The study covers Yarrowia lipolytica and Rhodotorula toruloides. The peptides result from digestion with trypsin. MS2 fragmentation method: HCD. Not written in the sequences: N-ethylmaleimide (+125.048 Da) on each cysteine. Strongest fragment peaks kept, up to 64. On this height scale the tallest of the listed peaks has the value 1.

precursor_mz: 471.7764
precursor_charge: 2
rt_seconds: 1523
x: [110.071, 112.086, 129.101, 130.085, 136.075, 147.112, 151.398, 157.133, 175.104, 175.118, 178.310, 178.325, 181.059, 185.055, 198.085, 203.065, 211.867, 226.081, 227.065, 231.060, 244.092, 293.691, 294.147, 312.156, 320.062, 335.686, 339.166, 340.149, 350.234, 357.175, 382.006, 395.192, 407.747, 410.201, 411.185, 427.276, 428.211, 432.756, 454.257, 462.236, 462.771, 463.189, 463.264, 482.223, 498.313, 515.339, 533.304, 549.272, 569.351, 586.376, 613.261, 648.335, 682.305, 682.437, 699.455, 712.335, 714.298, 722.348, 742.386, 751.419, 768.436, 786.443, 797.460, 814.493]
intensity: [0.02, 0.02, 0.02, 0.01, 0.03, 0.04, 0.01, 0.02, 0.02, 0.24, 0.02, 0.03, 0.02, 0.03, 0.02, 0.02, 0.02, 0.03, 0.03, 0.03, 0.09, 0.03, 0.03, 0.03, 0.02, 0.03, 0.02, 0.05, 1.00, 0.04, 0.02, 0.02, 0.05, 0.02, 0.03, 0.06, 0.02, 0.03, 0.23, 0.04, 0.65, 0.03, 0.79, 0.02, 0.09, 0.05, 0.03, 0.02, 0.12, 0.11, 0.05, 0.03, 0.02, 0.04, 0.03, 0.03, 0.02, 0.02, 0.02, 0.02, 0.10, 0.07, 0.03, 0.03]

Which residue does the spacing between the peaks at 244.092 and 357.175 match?
Observed 113.083, residue mass 113.084, matched to leucine or isoleucine (L/I).

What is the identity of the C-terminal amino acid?
R, that is, arginine.

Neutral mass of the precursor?
(m/z − 1.00728) × 2 = 941.538 Da.

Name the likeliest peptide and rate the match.
QDIAALRR (98%)

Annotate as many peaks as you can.
immonium R-17: 112.086
y(1): 175.118
b(2)-18: 226.081
b(2)-17: 227.065
b(2): 244.092
y(5)^2: 293.691
b(3)-18: 339.166
b(3)-17: 340.149
y(6)^2: 350.234
b(3): 357.175
y(7)^2: 407.747
b(4)-18: 410.201
b(4)-17: 411.185
y(3)-17: 427.276
b(4): 428.211
precursor-18^2: 462.771
precursor-17^2: 463.264
b(5)-17: 482.223
y(4)-17: 498.313
y(4): 515.339
y(5)-17: 569.351
y(5): 586.376
y(6)-17: 682.437
y(6): 699.455
b(7): 768.436
y(7)-17: 797.460
y(7): 814.493

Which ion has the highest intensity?
m/z 350.234 is assigned as y(6)^2, that is, the last 6 residues (IAALRR), charge 2+.

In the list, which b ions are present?
b2, b3, b4 and b7.